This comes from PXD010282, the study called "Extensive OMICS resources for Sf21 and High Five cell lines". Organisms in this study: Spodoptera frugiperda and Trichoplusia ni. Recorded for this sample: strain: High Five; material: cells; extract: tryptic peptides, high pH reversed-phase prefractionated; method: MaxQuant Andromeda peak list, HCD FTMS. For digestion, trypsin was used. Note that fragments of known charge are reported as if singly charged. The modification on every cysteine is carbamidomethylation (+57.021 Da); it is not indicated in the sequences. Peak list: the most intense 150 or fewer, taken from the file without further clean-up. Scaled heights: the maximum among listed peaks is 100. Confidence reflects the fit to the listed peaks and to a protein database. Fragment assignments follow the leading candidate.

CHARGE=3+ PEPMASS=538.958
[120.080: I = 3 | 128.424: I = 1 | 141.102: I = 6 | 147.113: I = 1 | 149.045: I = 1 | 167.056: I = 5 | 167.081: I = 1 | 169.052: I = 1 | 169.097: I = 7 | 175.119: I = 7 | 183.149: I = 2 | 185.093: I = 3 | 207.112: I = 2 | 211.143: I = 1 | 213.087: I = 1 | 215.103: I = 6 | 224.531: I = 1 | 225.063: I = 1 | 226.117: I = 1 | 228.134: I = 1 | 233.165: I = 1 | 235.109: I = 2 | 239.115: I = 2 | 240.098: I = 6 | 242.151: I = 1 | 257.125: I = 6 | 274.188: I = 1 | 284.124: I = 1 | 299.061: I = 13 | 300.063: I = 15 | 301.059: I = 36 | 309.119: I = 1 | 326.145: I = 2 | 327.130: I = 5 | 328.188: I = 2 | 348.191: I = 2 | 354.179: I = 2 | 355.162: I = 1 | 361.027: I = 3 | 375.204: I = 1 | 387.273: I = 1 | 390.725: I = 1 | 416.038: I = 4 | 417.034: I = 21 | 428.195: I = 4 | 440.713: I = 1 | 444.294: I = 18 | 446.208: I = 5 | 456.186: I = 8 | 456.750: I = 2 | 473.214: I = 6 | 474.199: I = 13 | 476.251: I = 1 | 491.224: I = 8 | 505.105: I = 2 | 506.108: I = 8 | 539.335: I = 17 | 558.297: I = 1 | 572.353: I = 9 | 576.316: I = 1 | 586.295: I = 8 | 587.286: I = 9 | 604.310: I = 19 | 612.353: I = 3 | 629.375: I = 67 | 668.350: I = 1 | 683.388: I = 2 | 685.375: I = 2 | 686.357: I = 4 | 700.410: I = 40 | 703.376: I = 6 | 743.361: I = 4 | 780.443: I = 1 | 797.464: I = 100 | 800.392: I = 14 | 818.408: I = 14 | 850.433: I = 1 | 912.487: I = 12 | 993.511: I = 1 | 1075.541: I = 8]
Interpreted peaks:
| m/z | ion |
|---|---|
| 175.12 | y1 |
| 274.19 | y2 |
| 387.27 | y3 |
| 444.29 | y4 |
| 572.35 | y5 |
| 629.38 | y6 |
| 700.41 | y7 |
| 797.46 | y8 |
| 912.49 | y9 |
| 456.75 | y9^2 |
| 257.13 | b2 |
| 491.22 | b4 |
| 604.31 | b5 |
| 703.38 | b6 |
| 818.41 | b7 |
| 612.35 | y6-NH3 |
| 683.39 | y7-NH3 |
| 780.44 | y8-NH3 |
| 390.73 | y8-NH3^2 |
| 239.12 | b2-H2O |
| 240.10 | b2-NH3 |
| 326.15 | b3-H2O |
| 327.13 | b3-NH3 |
| 473.21 | b4-H2O |
| 474.20 | b4-NH3 |
| 586.30 | b5-H2O |
| 587.29 | b5-NH3 |
| 685.38 | b6-H2O |
| 686.36 | b6-NH3 |
| 800.39 | b7-H2O |
| 576.32 | a5 |
| 141.10 | int. PA-CO |
| 169.10 | int. PA |
| 185.09 | int. DP-CO |
| 207.11 | int. SF-CO |
| 213.09 | int. DP |
| 215.10 | int. VD |
| 226.12 | int. PAG |
| 235.11 | int. SF |
| 284.12 | int. DPA |
| 328.19 | int. LVD |
| 348.19 | int. SFL |
| 354.18 | int. PAGQ |
| 476.25 | int. QSFL |
| 120.08 | imm F |
Rank 1: QQSFLVDPAGQGLVR
Confidence: very high, 99%
Matched intensity: 71%; Backbone bonds with an ion: 12 of 14; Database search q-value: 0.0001; Protein: Nuclear RNA export factor 1 (LOC113495664, A0A7E5VQ76); Residues: 350-364; Organism: Trichoplusia ni; Measured neutral mass: 1613.852 Da; Residues whose order the peaks leave open: S3-F4